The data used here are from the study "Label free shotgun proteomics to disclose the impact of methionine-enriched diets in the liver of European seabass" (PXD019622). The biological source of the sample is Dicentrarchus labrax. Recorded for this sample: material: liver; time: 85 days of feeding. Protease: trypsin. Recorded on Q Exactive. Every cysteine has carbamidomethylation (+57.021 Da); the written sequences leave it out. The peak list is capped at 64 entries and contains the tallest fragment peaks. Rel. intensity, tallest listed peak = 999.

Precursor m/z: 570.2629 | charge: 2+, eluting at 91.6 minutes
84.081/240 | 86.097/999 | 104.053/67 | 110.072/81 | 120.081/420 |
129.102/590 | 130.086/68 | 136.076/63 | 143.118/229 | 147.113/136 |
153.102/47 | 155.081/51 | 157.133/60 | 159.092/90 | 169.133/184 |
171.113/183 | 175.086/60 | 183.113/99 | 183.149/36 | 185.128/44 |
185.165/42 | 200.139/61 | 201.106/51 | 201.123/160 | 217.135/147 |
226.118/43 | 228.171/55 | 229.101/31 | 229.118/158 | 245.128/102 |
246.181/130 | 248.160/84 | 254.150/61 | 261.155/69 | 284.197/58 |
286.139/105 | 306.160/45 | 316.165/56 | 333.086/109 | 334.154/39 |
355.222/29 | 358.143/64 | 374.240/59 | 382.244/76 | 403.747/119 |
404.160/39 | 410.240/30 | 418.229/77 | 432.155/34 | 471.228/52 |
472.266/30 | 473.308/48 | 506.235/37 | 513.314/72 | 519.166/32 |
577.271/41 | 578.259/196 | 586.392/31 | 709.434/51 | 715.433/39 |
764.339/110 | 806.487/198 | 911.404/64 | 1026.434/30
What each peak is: 84.081 (Imm-K-NH3) | 86.097 (Imm-L/I) | 120.081 (Imm-F) | 129.102 (y1-H2O) | 130.086 (y1-NH3) | 147.113 (y1) | 159.092 (Imm-W) | 201.106 (y4-NH3 2+) | 201.123 (a2) | 228.171 (y2-H2O) | 229.118 (b2) | 246.181 (y2) | 333.086 (int. CGD) | 418.229 (y4) | 432.155 (int. CGDV) | 519.166 (int. WCGD) | 578.259 (y5) | 764.339 (y6) | 911.404 (y7) | 1026.434 (y8)
Potential peptides: {"LDFWCGDVK": 0.99}
Modified residues: only the fixed ones
Elemental formula: C52H74N12O15S
Error: -0.4 ppm
Matched intensity: 54%
Bonds covered: 7 of 8
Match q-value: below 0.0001
Protein: 26S proteasome non-ATPase regulatory subunit 13 (psmd13, A0A8C4I254)
Taxon: Dicentrarchus labrax
Observed mass: 1138.511 Da
Order not fixed by the main ion series: G6-D7